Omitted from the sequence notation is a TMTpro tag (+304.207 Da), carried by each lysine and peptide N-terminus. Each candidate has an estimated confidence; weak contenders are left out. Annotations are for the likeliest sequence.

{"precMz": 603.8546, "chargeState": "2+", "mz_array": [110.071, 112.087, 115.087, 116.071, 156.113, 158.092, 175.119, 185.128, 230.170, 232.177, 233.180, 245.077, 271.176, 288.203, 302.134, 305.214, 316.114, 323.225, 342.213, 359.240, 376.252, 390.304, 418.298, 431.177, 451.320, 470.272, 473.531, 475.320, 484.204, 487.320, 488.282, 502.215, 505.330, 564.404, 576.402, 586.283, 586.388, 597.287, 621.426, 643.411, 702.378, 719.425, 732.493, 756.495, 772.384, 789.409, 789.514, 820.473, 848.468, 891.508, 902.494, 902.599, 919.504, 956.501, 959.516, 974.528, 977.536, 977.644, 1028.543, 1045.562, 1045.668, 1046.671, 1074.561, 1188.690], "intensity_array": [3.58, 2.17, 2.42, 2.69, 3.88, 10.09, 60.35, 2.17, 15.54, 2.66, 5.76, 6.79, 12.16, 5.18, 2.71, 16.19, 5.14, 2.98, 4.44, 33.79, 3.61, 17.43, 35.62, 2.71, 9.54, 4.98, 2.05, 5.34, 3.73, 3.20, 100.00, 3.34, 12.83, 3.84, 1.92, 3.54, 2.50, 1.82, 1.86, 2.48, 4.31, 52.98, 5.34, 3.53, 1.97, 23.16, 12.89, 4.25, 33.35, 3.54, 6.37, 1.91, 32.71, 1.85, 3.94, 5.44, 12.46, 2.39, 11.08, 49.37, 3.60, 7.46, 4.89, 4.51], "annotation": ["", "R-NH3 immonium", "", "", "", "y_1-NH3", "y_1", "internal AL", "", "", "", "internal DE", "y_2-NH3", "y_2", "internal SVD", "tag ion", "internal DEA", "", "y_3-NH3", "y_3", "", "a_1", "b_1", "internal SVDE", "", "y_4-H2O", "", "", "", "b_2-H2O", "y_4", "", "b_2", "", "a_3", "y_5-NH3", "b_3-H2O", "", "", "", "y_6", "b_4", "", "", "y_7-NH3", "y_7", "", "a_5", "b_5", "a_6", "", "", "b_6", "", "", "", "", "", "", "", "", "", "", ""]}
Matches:
- ISVDEALR - 0.99
Mass error: +0.5 ppm; Backbone bonds with an ion: 6 of 7; Protein match: Mitogen-activated protein kinase 9 (Mapk9, Q9WTU6); Position in protein: 310-317; Protein's organism: Mus musculus; Stretches of unproven order: V3-D4

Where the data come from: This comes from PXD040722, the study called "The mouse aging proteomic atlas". Species: Mus musculus. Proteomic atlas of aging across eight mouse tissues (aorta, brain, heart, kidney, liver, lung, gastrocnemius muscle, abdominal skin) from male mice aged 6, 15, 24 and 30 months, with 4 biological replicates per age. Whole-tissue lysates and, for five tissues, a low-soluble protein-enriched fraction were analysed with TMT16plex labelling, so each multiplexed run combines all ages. Proteins were cut into peptides with trypsin. Source instrument: Orbitrap Fusion Lumos.